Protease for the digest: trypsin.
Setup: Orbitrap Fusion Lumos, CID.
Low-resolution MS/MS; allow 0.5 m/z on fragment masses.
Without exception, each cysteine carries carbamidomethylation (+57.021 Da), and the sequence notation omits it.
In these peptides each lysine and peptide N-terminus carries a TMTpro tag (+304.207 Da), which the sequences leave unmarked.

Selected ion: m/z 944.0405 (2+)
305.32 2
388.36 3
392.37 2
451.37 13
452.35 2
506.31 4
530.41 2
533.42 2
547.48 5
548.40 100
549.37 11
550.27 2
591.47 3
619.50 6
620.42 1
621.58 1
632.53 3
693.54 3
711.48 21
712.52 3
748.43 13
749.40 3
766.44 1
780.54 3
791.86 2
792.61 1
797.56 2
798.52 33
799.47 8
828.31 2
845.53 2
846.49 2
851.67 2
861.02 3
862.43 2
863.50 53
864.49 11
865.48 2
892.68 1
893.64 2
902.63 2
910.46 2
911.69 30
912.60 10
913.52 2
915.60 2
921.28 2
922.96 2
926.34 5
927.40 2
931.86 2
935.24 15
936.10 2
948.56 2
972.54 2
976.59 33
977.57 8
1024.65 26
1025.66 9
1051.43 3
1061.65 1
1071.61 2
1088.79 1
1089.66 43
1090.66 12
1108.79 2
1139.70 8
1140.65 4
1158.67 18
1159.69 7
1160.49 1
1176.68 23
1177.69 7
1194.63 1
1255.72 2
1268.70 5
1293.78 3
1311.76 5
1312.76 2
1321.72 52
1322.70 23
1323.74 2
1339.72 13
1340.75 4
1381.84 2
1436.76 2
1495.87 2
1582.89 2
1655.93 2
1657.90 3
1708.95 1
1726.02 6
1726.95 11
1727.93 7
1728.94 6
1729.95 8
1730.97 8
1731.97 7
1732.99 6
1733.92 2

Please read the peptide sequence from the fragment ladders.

The neutral mass calculated from the precursor m/z 944.0405 and charge 2+ is 1886.066 Da.

The y ions, taken from the C-terminus, build up from water plus a proton (19.018):
y1 451.37: +432.35 = K(+304.21)
y2 548.40: +97.03 = P
y3 711.48: +163.08 = Y
y4 798.52: +87.04 = S
y5 911.69: +113.17 = L/I
y6 1024.65: +112.96 = L/I
y7 1139.70: +115.05 = D
y8 1268.70: +129.00 = E
y10 1495.87: +227.17 = a gap that may be A + R, or L/I + N, or Q + V (this step gives no order)
Difference between MH+ and the last y ion: 391.20 = S with the terminal +304.21

b ions, from the N-terminus, starting at a proton (1.007):
b1 392.37: +391.36 = S with the terminal +304.21
b2 506.31: +113.94 = N
b3 619.50: +113.19 = L/I
b4 748.43: +128.93 = E
b5 863.50: +115.07 = D
b6 976.59: +113.09 = L/I
b7 1089.66: +113.07 = L/I
b8 1176.68: +87.02 = S
b9 1339.72: +163.04 = Y
b10 1436.76: +97.04 = P
Delta mass, final b ion to full peptide (MH+ minus water): 432.30 = K(+304.21)

Answer: the peptide is SNLEDILSYPK, with calculated mass 1886.065 Da. Telling L from I takes more than these masses.

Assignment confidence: almost certain, 99%
Peak annotations: 392.37 = b1, 451.37 = y1, 452.35 = y1 isotope, 506.31 = b2, 548.40 = y2, 549.37 = y2 isotope, 591.47 = a3, 619.50 = b3, 620.42 = b3 isotope, 693.54 = y3-H2O, 711.48 = y3, 712.52 = y3 isotope, 748.43 = b4, 749.40 = b4 isotope, 780.54 = y4-H2O, 798.52 = y4, 799.47 = y4 isotope, 845.53 = b5-H2O, 863.50 = b5, 864.49 = b5 isotope, 893.64 = y5-H2O, 911.69 = y5, 912.60 = y5 isotope, 935.24 = precursor-H2O++, 976.59 = b6, 977.57 = b6 isotope, 1024.65 = y6, 1025.66 = y6 isotope, 1071.61 = b7-H2O, 1089.66 = b7, 1090.66 = b7 isotope, 1139.70 = y7, 1140.65 = y7 isotope, 1158.67 = b8-H2O, 1176.68 = b8, 1177.69 = b8 isotope, 1268.70 = y8, 1311.76 = a9, 1321.72 = b9-H2O, 1339.72 = b9, 1340.75 = b9 isotope, 1436.76 = b10, 1495.87 = y10